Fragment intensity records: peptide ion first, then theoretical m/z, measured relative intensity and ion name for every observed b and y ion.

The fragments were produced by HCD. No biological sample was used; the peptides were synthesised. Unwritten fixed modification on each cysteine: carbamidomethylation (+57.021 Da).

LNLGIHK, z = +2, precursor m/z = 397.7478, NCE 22
147.11 11 y1
228.13 83 b2
284.17 15 y2
324.70 1 b6++
341.21 29 y6++
397.26 5 y3
454.28 57 y4
511.32 2 b5
567.36 100 y5
648.38 9 b6
681.40 68 y6

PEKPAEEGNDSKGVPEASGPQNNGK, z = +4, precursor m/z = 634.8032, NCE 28
147.11 3 y1
204.13 7 y2
227.10 31 b2
318.18 8 y3
326.67 4 b6++
329.17 100 y6++
355.20 17 b3
357.68 78 y7++
391.19 11 b7++
401.20 62 y8++
419.70 7 b8++
432.22 20 y4
436.71 16 y9++
476.72 5 b9++
480.23 6 b14+++
512.58 13 b15+++
534.24 18 b10++
549.76 59 y11++
555.60 39 b16+++
560.28 13 y5
579.28 54 b17+++
599.30 8 y12++
608.29 26 b18+++
627.29 11 b19+++
628.96 3 y19+++
641.80 6 b12++
652.33 10 b6
657.33 98 y6
670.31 13 b13++
714.35 75 y7
719.84 93 b14++
728.01 6 y22+++
735.37 4 y15++
740.35 3 b22+++
770.70 6 y23+++
781.37 8 b7
792.88 4 y16++
801.38 67 y8
813.72 5 y24+++
832.89 53 b16++
849.91 6 y17++
868.41 62 b17++
872.42 29 y9
878.42 12 y18++
911.93 28 b18++
940.44 25 b19++
1001.46 5 y10
1067.46 5 b10
1098.52 15 y11
1438.68 3 b14

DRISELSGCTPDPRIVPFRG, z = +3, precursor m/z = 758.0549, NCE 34
232.14 1 y2
272.14 1 b2
301.15 1 b5++
422.76 1 y7++
471.29 100 y8++
476.26 3 y4
575.33 1 y5
601.29 1 b5
688.41 3 y6
714.38 1 b6
779.89 1 y14++
801.41 1 b7
836.44 1 y15++
858.43 1 b8
898.95 1 b16++
941.57 1 y8
944.47 1 y17++
1216.56 2 b11
1331.59 10 b12

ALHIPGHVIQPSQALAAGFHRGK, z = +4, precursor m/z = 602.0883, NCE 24
147.11 4 y1
185.13 7 b2
322.19 40 b3
322.68 3 y5++
351.20 6 y6++
363.71 35 b7++
386.71 8 y7++
413.24 59 b8++
422.23 5 y8++
435.27 20 b4
447.25 7 y13+++
460.26 4 b13+++
469.78 23 b9++
478.77 5 y9++
483.94 15 b14+++
489.93 3 y14+++
497.29 6 y4
521.63 3 b15+++
527.63 3 y15+++
533.81 47 b10++
545.31 4 b16+++
578.32 15 y11++
606.34 4 y17+++
621.84 7 y12++
625.34 3 y18+++
644.36 6 y5
657.69 58 y19+++
670.37 100 y13++
689.88 16 b13++
695.39 46 y20+++
701.38 21 y6
725.40 32 b14++
726.40 36 b7
734.39 34 y14++
741.07 16 y21+++
772.42 14 y7
781.94 8 b15++
790.94 41 y15++
825.47 5 b8
840.47 6 y16++
843.46 14 y8
986.04 4 y19++
1339.72 3 y13

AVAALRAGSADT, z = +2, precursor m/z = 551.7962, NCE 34
120.07 19 y1
171.11 59 b2
235.09 13 y2
242.15 24 b3
306.13 1 y3
313.19 6 b4
327.21 2 b7++
393.16 1 y4
426.27 1 b5
521.22 1 y6
582.37 6 b6
653.41 2 b7
677.32 13 y7
710.43 4 b8
790.41 21 y8
797.46 6 b9
861.44 28 y9
868.50 9 b10
932.48 100 y10
983.53 15 b11
1031.55 1 y11